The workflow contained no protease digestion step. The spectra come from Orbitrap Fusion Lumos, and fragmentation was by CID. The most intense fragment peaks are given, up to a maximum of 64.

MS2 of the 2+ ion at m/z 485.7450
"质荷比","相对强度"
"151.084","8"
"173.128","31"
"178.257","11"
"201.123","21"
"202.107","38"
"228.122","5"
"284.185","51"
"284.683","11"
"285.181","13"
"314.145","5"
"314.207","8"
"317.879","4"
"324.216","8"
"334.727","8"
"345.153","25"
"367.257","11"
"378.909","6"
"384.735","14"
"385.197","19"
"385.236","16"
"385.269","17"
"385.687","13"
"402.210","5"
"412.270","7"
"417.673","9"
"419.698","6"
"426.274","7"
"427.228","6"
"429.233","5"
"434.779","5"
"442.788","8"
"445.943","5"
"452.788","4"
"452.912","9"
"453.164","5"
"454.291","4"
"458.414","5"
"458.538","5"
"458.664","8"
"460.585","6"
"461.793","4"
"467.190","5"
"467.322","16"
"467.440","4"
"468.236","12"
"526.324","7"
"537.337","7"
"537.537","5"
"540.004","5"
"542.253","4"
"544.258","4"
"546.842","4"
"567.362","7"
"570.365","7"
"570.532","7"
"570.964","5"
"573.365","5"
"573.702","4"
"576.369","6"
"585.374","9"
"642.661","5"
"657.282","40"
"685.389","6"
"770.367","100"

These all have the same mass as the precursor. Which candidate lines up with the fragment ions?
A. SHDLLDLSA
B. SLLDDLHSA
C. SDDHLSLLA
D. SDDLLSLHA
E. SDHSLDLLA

Result: B, SLLDDLHSA. Per candidate, the matched b and y ions number 0 for A, 10 for B, 0 for C, 2 for D and 0 for E.

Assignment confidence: confident, 99%
Annotated peaks:
770.367	y(7)
657.282	y(6)
173.128	a(2)
201.123	b(2)
385.687	y(7)^2
314.207	b(3)
427.228	y(4)
314.145	y(3)
429.233	b(4)
544.258	b(5)
542.253	y(5)